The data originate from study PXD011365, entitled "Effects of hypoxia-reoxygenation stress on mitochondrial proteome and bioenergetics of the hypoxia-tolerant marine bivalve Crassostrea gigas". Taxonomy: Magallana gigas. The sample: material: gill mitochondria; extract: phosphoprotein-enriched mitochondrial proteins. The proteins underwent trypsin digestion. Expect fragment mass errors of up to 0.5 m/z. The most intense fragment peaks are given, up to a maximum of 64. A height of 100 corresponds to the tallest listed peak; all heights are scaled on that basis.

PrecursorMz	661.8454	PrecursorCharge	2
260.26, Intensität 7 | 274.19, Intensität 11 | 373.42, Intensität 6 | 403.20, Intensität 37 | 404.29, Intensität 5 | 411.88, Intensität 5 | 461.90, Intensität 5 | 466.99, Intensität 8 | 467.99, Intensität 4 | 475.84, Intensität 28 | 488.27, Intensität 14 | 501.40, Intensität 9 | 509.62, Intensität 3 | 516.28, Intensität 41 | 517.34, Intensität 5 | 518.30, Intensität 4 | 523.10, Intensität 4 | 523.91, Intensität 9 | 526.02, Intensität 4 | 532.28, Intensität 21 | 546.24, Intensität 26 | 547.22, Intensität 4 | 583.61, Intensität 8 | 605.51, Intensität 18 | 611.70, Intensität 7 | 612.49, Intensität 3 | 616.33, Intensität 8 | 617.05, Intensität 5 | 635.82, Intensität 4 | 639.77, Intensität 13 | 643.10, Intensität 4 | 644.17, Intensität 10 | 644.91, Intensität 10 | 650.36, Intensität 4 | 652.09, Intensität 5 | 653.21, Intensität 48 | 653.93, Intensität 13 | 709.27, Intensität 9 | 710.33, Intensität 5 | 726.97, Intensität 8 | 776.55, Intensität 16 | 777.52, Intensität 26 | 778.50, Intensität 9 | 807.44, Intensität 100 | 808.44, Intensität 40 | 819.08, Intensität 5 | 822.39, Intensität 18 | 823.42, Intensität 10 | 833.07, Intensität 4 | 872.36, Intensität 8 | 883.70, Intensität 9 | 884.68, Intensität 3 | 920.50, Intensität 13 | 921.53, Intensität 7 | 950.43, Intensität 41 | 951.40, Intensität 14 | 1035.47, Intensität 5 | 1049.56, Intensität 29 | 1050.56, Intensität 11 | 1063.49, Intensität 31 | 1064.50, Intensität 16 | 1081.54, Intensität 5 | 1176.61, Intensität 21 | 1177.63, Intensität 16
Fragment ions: 260.26 is y(2) +IK; 546.24 is y(5) +QTG; 709.27 is y(6) +Y; 822.39 is y(7) +L; 411.88 is y(7)++; 951.40 is y(8) +E; 1064.50 is y(9) +L; 1063.49 is b(9); 523.91 is y(9)-H2O++; 1035.47 is a(9); 1176.61 is b(10) or y(10)-NH3; 547.22 is y(5) isotope; 710.33 is y(6) isotope; 823.42 is y(7) isotope
Top candidate: EELELYQTGIK
Estimated probability: 75%
Alternative assignments: C[Carbamidomethyl]RNDYIQILK 10%
More than one sequence is compatible with the scan.
Observed mass: 1321.676 Da